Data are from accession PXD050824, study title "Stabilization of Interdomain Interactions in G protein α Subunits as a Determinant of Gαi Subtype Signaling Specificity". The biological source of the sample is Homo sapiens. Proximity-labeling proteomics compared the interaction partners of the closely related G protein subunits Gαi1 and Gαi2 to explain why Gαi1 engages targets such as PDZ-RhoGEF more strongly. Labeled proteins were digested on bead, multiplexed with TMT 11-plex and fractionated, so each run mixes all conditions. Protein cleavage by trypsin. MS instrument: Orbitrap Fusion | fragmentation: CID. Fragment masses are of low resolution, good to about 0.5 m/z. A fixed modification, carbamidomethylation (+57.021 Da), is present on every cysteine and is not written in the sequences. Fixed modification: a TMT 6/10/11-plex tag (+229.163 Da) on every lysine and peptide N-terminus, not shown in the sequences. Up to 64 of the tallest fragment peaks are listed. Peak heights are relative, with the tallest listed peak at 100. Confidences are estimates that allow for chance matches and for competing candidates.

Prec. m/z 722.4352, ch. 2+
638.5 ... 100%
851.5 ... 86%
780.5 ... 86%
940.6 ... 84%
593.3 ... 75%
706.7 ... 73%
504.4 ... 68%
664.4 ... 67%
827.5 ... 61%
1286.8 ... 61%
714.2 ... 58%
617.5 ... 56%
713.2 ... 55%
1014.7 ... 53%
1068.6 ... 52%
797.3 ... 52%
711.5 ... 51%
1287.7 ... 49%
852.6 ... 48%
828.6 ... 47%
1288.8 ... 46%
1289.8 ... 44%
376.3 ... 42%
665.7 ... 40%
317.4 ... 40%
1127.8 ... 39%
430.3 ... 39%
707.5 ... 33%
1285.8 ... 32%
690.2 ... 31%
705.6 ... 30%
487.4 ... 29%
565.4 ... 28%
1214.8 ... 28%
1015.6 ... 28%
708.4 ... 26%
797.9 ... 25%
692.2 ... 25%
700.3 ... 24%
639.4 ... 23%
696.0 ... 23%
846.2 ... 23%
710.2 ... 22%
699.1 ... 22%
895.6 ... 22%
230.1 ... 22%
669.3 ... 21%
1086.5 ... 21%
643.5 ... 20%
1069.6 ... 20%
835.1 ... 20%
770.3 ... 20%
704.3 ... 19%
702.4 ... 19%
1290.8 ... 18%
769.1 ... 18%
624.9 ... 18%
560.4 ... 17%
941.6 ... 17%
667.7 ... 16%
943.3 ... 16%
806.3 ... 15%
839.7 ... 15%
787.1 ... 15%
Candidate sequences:
  SLYAYIQK (99%)
Modifications: only the fixed ones
Molecular formula: C63[13C]8H112N12[15N]2O17
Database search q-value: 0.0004
Protein match: Receptor-type tyrosine-protein phosphatase S (PTPRS, Q13332)
Position in protein: 1660-1667
Taxon: Homo sapiens
Observed mass: 1442.856 Da
Order not fixed by the main ion series: none
What each peak is:
851.5 → y5
780.5 → y4
940.6 → b6
593.3 → b3
504.4 → y2
664.4 → b4
827.5 → b5
617.5 → y3
713.2 → precursor-18^2
1014.7 → y6
1068.6 → b7
852.6 → y5 isotope
376.3 → y1
317.4 → b1
1127.8 → y7
430.3 → b2
487.4 → y2-17
565.4 → a3
1015.6 → y6 isotope
1069.6 → b7 isotope
941.6 → b6 isotope